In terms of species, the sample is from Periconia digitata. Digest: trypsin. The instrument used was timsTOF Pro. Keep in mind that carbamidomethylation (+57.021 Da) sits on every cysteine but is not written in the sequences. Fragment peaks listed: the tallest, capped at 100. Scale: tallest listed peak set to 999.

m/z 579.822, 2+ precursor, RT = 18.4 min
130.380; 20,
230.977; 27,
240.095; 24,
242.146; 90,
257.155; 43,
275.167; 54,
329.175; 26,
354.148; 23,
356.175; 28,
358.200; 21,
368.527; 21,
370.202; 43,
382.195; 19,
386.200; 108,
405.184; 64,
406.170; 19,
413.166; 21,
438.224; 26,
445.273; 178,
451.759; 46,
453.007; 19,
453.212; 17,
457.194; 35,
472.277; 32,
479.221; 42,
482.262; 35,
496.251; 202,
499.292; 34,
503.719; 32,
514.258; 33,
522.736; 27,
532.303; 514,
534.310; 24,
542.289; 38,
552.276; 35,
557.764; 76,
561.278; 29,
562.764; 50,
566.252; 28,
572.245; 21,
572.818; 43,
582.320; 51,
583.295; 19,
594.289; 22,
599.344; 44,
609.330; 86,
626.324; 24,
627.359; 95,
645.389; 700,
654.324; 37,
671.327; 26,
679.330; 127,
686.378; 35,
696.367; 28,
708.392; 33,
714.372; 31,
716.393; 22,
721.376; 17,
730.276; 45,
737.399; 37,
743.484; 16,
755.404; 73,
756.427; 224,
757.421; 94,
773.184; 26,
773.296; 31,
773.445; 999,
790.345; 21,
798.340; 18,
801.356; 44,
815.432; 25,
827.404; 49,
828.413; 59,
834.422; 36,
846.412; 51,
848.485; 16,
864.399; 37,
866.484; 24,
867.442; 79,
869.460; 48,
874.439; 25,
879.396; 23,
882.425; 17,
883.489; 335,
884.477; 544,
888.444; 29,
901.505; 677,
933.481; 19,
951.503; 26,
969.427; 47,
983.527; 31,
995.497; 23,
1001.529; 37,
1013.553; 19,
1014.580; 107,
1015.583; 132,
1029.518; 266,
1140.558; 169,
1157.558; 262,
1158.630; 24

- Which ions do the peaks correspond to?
  y2 +QK: 275.17
y4 +GI: 445.27
y5 +S: 532.30
y6 +L: 645.39
y7 +Q: 773.45
y8 +Q: 901.51
y9 +L: 1014.58
b4: 386.20
b5 +Q: 514.26
b7 +LS: 714.37
b9 +GI: 884.48
y8-H2O: 883.49
b5-H2O: 496.25
b6-H2O: 609.33
b7-H2O: 696.37
b9-NH3: 867.44
a7: 686.38
prec: 1158.63
int(LQ): 242.15
y9+i: 1015.58

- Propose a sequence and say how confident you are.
  1. GSLQQLSGIQK - 0.99